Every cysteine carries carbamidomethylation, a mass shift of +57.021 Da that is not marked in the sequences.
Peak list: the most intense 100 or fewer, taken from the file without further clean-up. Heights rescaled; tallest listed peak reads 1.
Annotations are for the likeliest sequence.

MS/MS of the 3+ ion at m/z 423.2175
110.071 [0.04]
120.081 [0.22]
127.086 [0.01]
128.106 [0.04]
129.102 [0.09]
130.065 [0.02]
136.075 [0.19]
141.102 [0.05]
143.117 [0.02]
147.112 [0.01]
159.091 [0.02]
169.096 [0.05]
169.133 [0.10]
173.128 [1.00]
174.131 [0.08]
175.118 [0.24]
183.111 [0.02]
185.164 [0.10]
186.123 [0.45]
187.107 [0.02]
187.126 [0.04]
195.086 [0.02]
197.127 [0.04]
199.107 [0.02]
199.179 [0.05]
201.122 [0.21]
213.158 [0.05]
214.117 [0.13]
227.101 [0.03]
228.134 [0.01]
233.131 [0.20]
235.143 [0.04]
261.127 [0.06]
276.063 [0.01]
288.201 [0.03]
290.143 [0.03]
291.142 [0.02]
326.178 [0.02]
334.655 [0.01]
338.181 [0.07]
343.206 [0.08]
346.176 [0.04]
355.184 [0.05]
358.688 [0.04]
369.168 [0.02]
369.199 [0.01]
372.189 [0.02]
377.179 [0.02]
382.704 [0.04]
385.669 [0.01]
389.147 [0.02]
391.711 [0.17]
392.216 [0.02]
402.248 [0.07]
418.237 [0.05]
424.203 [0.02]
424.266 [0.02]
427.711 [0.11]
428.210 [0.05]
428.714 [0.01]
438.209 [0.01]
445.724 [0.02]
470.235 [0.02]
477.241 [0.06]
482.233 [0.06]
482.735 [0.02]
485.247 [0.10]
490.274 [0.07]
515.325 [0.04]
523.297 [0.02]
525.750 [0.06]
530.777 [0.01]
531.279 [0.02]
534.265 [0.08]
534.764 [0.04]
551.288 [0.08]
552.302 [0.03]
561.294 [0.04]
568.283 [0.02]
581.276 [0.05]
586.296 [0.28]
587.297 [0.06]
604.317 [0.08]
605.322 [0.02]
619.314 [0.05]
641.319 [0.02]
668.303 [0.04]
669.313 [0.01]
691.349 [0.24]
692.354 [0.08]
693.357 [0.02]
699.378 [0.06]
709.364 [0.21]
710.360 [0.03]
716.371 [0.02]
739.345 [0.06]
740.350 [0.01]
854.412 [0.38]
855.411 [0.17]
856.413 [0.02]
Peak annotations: 175.118: y(1) +R | 290.143: y(2) +D | 418.237: y(3) +K | 604.317: y(4) +W | 691.349: y(5) +S | 346.176: y(5)²⁺ | 854.412: y(6) +Y | 427.711: y(6)²⁺ | 477.241: y(7)²⁺ +V | 534.265: y(8)²⁺ +N | 201.122: b(2) +SL | 525.750: y(8)-NH3²⁺ | 183.111: b(2)-H2O | 173.128: a(2) | 186.123: int NV-CO | 214.117: int NV | 228.134: int LN | 377.179: int NVY | 136.075: immonium Y | 159.091: immonium W | 174.131: a(2) 13C | 187.126: int NV-CO 13C | 428.210: y(6)²⁺ 13C | 428.714: y(6)²⁺ 13C2 | 534.764: y(8)²⁺ 13C | 605.322: y(4) 13C | 692.354: y(5) 13C | 693.357: y(5) 13C2 | 855.411: y(6) 13C | 856.413: y(6) 13C2
Rank 1: SLNVYSWKDR
Conf.: 0.99
Modifications: none | Elemental formula: C57H86N16O17 | Explained intensity: 53% | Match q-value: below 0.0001

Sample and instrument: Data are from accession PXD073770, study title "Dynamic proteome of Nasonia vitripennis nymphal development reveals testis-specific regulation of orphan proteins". The analysed material came from Nasonia vitripennis. For digestion, trypsin was used. Instrument: Q Exactive HF.